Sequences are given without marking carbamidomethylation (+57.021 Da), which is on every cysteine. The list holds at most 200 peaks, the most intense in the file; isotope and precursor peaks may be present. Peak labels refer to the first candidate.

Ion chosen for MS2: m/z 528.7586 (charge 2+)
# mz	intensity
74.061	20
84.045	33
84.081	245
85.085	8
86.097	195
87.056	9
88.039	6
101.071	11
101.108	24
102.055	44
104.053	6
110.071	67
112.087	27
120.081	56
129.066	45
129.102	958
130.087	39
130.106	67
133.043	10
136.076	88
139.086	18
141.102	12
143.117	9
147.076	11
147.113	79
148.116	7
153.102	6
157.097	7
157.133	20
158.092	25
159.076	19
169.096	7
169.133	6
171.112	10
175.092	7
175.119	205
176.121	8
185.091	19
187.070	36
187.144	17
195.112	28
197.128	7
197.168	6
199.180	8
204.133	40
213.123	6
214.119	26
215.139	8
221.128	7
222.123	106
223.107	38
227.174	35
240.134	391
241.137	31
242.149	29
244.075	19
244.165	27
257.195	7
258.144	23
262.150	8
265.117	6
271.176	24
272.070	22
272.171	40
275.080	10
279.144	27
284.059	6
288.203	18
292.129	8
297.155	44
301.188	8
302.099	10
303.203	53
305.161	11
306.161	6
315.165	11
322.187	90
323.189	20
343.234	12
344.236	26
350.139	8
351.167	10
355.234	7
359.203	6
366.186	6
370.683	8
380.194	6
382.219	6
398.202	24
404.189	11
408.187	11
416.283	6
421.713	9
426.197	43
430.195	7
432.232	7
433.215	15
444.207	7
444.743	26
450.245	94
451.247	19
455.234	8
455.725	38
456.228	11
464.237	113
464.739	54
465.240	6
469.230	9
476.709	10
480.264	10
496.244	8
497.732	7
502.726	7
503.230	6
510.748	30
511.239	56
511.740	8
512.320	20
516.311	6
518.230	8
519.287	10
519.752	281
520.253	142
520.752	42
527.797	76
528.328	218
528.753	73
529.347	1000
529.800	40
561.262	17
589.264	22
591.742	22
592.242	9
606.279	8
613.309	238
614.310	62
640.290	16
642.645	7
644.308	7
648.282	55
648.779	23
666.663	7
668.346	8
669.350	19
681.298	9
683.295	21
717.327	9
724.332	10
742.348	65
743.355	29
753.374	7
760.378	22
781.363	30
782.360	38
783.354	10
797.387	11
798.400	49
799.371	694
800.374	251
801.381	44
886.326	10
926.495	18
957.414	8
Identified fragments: 175.119 is y1 | 322.187 is y2 | 450.245 is y3 | 613.309 is y4 | 742.348 is y5 | 799.371 is y6 | 464.237 is y7++ | 258.144 is b2 | 315.165 is b3 | 444.207 is b4 | 158.092 is y1-NH3 | 305.161 is y2-NH3 | 432.232 is y3-H2O | 433.215 is y3-NH3 | 781.363 is y6-H2O | 455.234 is y7-H2O++ | 455.725 is y7-NH3++ | 240.134 is b2-H2O | 297.155 is b3-H2O | 426.197 is b4-H2O | 589.264 is b5-H2O | 102.055 is a1 | 519.752 is p-H2O++ | 159.076 is int(GE-CO) | 187.070 is int(GE) | 292.129 is int(YQ) | 84.045 is immonium E-H2O | 84.081 is immonium K-NH3 | 101.071 is immonium Q | 101.108 is immonium K | 112.087 is immonium R-NH3 | 120.081 is immonium F | 136.076 is immonium Y | 85.085 is immonium K-NH3 isotope | 176.121 is y1 isotope | 241.137 is b2-H2O isotope | 323.189 is y2 isotope | 451.247 is y3 isotope | 456.228 is y7-NH3++ isotope | 464.739 is y7++ isotope | 465.240 is y7++ 2nd isotope | 520.253 is p-H2O++ isotope | 520.752 is p-H2O++ 2nd isotope | 614.310 is y4 isotope | 743.355 is y5 isotope | 800.374 is y6 isotope | 801.381 is y6 2nd isotope
Candidate: EKGEYQFR - secure
Molecular formula: C47H69N13O15; Monoisotopic mass: 1055.5036 Da; Mass error: -0.9 ppm; Cleavages seen: 7 of 7; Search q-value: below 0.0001; Neutral mass: 1055.503 Da

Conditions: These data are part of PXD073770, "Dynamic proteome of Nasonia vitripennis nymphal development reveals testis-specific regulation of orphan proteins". The material is from Nasonia vitripennis. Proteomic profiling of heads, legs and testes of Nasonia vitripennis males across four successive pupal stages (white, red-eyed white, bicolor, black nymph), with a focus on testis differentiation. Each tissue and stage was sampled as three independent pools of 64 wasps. Cleaved with trypsin. Instrument of acquisition: Q Exactive HF.